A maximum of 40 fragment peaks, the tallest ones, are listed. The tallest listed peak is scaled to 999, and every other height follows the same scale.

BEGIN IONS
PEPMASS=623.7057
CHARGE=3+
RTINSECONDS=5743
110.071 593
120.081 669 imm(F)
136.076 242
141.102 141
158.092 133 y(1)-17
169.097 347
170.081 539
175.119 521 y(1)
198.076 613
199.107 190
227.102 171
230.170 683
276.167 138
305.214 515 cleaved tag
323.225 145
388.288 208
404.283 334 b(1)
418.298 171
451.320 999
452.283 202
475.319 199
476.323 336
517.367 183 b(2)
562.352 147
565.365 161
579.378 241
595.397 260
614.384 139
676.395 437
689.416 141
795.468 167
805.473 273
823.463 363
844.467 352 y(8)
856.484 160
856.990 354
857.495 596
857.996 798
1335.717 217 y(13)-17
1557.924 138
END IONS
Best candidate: (tmtpro)-VLPSPARPFPASLGR
Estimated confidence: fairly confident
Competing matches: nothing close
PTMs: a TMTpro tag on the N-terminus
Chemical formula: C80[13C]7H142N22[15N]2O21
Precursor mass error: -0.2 ppm
Bonds covered: 4 of 14
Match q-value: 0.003
Source protein: Protein PRRC2A (PRRC2A, P48634)
Protein positions: 2033-2047
Neutral mass: 1868.095 Da

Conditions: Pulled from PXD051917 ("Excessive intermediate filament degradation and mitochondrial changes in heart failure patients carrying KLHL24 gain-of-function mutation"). Species of origin: Homo sapiens. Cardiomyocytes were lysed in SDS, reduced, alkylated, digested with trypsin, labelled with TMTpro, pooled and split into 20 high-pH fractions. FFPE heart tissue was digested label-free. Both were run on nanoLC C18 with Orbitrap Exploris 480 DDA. Digestion was done with trypsin. The peptide ions were fragmented by HCD; the mass spectrometer was Orbitrap Exploris 480.